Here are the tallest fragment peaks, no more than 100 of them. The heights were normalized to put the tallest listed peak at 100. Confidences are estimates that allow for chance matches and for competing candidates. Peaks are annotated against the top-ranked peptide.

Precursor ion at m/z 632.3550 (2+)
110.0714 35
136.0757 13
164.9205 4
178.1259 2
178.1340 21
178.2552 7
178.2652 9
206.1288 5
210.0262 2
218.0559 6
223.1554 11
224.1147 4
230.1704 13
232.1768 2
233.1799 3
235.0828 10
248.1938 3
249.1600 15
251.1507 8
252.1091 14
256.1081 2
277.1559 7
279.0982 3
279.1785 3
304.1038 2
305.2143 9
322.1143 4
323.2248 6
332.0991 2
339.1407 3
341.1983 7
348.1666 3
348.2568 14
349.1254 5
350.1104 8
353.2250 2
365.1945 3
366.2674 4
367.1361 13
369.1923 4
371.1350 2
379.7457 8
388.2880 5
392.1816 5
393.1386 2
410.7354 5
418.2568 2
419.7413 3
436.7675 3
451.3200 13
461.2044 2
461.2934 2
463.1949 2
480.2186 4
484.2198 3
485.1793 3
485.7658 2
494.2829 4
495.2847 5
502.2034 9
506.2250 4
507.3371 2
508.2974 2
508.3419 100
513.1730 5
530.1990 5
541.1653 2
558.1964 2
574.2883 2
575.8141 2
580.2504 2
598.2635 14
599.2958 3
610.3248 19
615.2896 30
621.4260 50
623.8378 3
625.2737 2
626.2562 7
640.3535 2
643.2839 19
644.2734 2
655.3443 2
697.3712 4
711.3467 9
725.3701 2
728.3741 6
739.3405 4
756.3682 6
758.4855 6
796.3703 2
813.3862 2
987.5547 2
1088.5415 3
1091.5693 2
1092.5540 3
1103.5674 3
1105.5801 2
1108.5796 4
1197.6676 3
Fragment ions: {"Imm-H": 110.0714, "Imm-Y": 136.0757, "int(HL-CO)": 223.1554, "int(NH-CO)": 224.1147, "a2": 249.1600, "int(HL)": 251.1507, "int(NH)": 252.1091, "b2": 277.1559, "int(YD)": 279.0982, "tag ion": 305.2143, "int(NHL)": 365.1945, "int(DNH)": 367.1361, "y4(2+)": 379.7457, "b3": 392.1816, "int(YDN)": 393.1386, "y5(2+)": 436.7675, "y1": 451.3200, "int(DNHL)": 480.2186, "y6-NH3(2+)": 485.7658, "y6(2+)": 494.2829, "b4": 506.2250, "y2": 508.3419, "int(YDNH)": 530.1990, "y7(2+)": 575.8141, "a5": 615.2896, "y3": 621.4260, "precursor-NH3(2+)": 623.8378, "b5-H2O": 625.2737, "b5-NH3": 626.2562, "b5": 643.2839, "a6": 728.3741, "b6-NH3": 739.3405, "b6": 756.3682, "y4": 758.4855, "b7-NH3": 796.3703, "b7": 813.3862, "y6": 987.5547}
Candidate: LYDNHLGK(+304.21) - near certain
Mods: a TMTpro tag on K8 | Precursor error: +0.8 ppm | Intensity explained: 59% | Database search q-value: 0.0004 | Order taken from the database: none

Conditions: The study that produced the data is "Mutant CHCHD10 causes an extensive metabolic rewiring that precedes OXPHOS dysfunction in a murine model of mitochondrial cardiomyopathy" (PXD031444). Material from Mus musculus was analysed. Sample conditions: material: heart. Protein digestion was performed with trypsin. Peptides were fragmented with HCD and the spectra were recorded on Orbitrap Fusion Lumos.